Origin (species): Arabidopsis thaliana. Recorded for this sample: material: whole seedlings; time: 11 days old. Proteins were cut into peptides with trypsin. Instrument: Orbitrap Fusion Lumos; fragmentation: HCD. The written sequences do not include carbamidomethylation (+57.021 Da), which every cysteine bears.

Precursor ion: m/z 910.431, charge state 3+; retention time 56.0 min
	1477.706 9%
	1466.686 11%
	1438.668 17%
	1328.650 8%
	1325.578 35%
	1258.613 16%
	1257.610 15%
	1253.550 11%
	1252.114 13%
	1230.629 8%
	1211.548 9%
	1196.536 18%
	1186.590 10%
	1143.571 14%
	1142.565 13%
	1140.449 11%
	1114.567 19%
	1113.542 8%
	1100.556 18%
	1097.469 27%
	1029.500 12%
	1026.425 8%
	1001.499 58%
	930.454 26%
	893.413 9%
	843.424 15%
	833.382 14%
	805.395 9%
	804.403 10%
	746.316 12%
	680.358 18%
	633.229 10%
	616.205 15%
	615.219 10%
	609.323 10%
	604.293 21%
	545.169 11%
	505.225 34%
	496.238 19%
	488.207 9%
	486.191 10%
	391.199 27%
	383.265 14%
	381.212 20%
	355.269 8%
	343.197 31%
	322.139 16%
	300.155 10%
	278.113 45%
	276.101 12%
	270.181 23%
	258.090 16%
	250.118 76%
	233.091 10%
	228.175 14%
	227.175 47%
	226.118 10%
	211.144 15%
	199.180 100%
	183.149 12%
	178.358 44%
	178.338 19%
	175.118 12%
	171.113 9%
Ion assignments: 381.212 (y3 +YAK); 496.238 (y4 +D); 609.323 (y5 +I); 680.358 (y6 +A); 843.424 (y7 +Y); 930.454 (y8 +S); 1001.499 (y9 +A); 1100.556 (y10 +V); 1477.706 (y13 +YDV); 278.113 (b2 +NY); 391.199 (b3 +I); 488.207 (b4-17); 250.118 (a2); 270.181 (internal-VVA); 300.155 (internal-AID); 322.139 (internal-ASY)
Rank 1: NYINGGQFDKDYDVVASYAIDYAK
Probability: 0.90
Also possible: nothing close
Elemental formula: C124H177N29O41
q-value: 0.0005
Probably mixed in: IIMGSVSSFVIQHAPCPVTVVKDNE (3+, m/z 909.80): 227.175 (b2); 505.225 (y4); 604.293 (y5); 804.403 (y7); 1257.610 (y11); 1328.650 (y12)